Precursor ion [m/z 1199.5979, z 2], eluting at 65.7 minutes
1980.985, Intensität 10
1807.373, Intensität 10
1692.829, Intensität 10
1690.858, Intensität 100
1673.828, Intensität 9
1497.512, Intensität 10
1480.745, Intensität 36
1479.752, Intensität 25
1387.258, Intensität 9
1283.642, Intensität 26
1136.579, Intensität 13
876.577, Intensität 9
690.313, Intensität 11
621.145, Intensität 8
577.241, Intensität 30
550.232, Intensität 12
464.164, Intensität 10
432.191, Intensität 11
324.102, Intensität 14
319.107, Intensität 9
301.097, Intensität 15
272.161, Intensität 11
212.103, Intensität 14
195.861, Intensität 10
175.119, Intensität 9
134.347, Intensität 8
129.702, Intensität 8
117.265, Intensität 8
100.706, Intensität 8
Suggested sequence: YC(cam)GTLLPNPVFSQNNELYLR
Estimated confidence: 90%
PTMs: carbamidomethylation on C2
Chemical formula: C108H164N28O32S
Monoisotopic mass: 2397.1787 Da
Precursor mass error: +1.1 ppm
Residues the ladder does not order: Y1-C2, G3-L6, P7-N8, P9-V10, S12-L19
Ions assigned:
y1 +R	175.119
y9	1136.579
y10 +F	1283.642
y12 +PV	1479.752
y14 +PN	1690.858
b2 +YC(cam)	324.102
y14-NH3	1673.828
b4-H2O	464.164
b5-H2O	577.241
internal-PN	212.103
internal-GTL	272.161
internal-C(cam)GT-H2O	301.097
internal-C(cam)GT	319.107
internal-C(cam)GTL	432.191
y12 iso1	1480.745

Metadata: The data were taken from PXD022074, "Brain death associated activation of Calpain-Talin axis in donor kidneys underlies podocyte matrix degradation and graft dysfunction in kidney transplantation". The sample was prepared from Homo sapiens. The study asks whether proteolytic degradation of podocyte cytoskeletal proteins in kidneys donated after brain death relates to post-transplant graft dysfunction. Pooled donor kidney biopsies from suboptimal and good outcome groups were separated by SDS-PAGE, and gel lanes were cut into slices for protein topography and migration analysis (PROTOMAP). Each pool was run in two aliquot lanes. Sample conditions: run type: fraction series; material: kidney cortex biopsy, pooled; fraction: gel slice 01. The sample was digested using trypsin. The experiment used Q Exactive HF as its mass spectrometer.